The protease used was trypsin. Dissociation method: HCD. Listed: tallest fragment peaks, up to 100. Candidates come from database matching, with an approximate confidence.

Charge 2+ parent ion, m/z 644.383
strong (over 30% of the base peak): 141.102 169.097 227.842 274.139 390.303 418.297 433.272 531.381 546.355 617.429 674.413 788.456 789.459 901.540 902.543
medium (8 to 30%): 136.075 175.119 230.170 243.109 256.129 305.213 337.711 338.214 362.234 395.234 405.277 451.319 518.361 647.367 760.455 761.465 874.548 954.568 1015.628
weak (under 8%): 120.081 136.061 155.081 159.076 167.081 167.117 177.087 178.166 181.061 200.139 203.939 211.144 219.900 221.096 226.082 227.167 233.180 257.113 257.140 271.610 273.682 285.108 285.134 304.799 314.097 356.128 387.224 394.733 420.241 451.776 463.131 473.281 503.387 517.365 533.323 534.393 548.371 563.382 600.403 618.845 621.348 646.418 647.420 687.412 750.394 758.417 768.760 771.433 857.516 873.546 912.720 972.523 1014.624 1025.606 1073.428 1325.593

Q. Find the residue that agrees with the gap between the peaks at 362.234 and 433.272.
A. Peak-to-peak difference 71.038; matches alanine (A), residue mass 71.037.

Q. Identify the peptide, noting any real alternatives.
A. (tmtpro)-GALQNIIPAS - 99%

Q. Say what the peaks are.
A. 788.456 b5, 274.139 y3, 433.272 b2, 546.355 b3, 674.413 b4, 901.540 b6, 305.213 intact tag, 362.234 b1, 256.129 y3-H2O, 405.277 a2, 518.361 a3, 1014.624 b7, 177.087 y2, 873.546 a6, 159.076 y2-H2O, 387.224 y4, 646.418 a4, 771.433 b5-NH3

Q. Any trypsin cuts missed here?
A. No site was missed.

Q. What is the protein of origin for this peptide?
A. Glyceraldehyde-3-phosphate dehydrogenase (GAPDH, P04406), residues 201 to 210.

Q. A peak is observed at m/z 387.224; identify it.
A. m/z 387.224 is labelled y4, which refers to the last 4 residues (IPAS), charge 1+.